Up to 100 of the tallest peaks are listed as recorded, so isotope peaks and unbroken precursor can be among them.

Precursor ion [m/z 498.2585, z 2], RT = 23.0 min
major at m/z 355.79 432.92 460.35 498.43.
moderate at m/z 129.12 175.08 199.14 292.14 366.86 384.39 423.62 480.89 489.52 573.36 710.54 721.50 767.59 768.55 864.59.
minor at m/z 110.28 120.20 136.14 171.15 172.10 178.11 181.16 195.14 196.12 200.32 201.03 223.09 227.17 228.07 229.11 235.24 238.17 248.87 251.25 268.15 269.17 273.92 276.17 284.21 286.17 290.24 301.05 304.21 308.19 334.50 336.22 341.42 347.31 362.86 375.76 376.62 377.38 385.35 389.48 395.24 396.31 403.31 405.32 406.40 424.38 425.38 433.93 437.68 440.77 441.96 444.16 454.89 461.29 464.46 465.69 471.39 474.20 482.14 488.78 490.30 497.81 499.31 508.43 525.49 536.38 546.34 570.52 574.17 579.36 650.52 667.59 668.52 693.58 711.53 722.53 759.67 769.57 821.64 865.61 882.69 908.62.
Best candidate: MPGHLGVER
Reliability: 99%
Lower-ranked matches: -
Modifications: none; Precursor error: +0.6 ppm; Matched intensity: 51%; Species: Methylorubrum extorquens; Measured neutral mass: 994.502 Da; Order taken from the database: G6-V7
Assigned peaks:
175.08 → y1
229.11 → b2
268.15 → b3-H2O
304.21 → y2
355.79 → y6(2+)
384.39 → y7(2+)
405.32 → b4-H2O
406.40 → b4-H2O isotope
432.92 → y8(2+)
460.35 → y4
461.29 → y4 isotope
489.52 → parent-H2O(2+)
536.38 → b5
573.36 → y5
574.17 → y5 isotope
710.54 → y6
711.53 → y6 isotope
767.59 → y7
768.55 → y7 isotope
864.59 → y8
865.61 → y8 isotope

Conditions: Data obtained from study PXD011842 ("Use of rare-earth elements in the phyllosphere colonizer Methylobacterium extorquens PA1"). This one is from Methylorubrum extorquens PA1. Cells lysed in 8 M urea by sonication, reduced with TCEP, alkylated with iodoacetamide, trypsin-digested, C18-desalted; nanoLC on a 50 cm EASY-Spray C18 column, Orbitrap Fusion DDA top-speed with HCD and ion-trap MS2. Recorded for this sample: strain: PA1; material: bacterial cells. The sample was digested using trypsin. Acquired on Orbitrap Fusion with HCD. Fragment m/z values are accurate only to about 0.5.